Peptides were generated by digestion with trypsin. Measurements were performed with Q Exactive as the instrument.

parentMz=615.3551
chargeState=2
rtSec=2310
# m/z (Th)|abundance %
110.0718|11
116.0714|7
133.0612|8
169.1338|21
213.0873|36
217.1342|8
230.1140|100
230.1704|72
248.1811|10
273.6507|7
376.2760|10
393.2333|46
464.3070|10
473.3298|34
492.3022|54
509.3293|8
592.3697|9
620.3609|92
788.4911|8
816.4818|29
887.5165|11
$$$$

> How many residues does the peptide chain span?
Number of residues: 9.

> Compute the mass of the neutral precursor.
The neutral mass is 1228.696 Da, from (m/z − 1.00728) × 2.

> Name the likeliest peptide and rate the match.
[TMT6plex]-YVQPVALPN
Certainty: firm, 99%

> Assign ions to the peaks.
133.0612 y(1)
213.0873 y(2)-NH3
230.1140 y(2)
230.1704 whole tag
393.2333 b(1)
464.3070 a(2)
492.3022 b(2)
592.3697 a(3)
620.3609 b(3)
788.4911 a(5)
816.4818 b(5)
887.5165 b(6)

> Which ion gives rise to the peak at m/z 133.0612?
It is y(1) at m/z 133.0612: the last residue (N), charge 1+.

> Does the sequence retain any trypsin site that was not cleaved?
No.

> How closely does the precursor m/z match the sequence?
Expected m/z 615.3582; deviation -5.1 ppm.